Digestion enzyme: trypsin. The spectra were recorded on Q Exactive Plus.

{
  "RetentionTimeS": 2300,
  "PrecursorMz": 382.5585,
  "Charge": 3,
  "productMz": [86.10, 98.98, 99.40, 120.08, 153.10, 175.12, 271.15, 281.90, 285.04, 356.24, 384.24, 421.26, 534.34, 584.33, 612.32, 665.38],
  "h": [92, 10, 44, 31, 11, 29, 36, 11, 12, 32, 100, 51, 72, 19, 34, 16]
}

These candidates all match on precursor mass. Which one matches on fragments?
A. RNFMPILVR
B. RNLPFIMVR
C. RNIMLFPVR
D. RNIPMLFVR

D: RNIPMLFVR.

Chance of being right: 99%
Assigned peaks: imm(L/I) = 86.10 | imm(F) = 120.08 | y1 = 175.12 | b2 = 271.15 | a3 = 356.24 | b3 = 384.24 | y3 = 421.26 | y4 = 534.34 | a5 = 584.33 | b5 = 612.32 | y5 = 665.38